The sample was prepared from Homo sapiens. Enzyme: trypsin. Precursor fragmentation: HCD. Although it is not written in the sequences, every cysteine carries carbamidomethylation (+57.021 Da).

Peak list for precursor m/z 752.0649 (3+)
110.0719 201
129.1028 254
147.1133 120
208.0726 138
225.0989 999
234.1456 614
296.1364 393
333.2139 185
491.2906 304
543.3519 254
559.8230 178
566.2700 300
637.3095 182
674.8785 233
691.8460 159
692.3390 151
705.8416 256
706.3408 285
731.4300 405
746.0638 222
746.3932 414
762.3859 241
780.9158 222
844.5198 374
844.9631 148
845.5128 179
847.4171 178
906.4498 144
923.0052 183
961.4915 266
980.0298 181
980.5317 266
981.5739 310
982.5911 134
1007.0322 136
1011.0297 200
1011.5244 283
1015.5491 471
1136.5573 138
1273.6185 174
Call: SHANGVKPDVMHHISTPLVSK (high, 99%)
Modifications: none
Elemental formula: C98H160N30O29S
Monoisotopic mass: 2253.1688 Da
Intensity explained: 93%
Bonds covered: 14 of 20
Protein: E3 ubiquitin-protein ligase pellino homolog 3 (PELI3, Q8N2H9)
Measured neutral mass: 2253.173 Da
Peak annotations: 147.11 = y1 +K, 234.15 = y2 +S, 333.21 = y3 +V, 543.35 = y5 +PL, 731.43 = y7 +ST, 844.52 = y8 +I, 981.57 = y9 +H, 491.29 = y9^2+, 559.82 = y10^2+ +H, 674.88 = y12^2+ +VM, 780.92 = y14^2+ +PD, 844.96 = y15^2+ +K, 923.01 = y17^2+ +GV, 980.03 = y18^2+ +N, 1015.55 = y19^2+ +A, 225.10 = b2 +SH, 296.14 = b3 +A, 566.27 = b6 +NGV, 906.45 = b9 +KPD, 1136.56 = b11 +VM, 1273.62 = b12 +H, 637.31 = b12^2+, 705.84 = b13^2+ +H, 762.39 = b14^2+ +I, 961.49 = b18^2+, 1011.03 = b19^2+ +V, 129.10 = y1-18, 1007.03 = y19-17^2+, 847.42 = b16-18^2+, 746.06 = p-18^3+, 746.39 = p-17^3+, 110.07 = immonium H, 706.34 = b13^2+ isotope, 980.53 = y18^2+ isotope, 1011.52 = b19^2+ isotope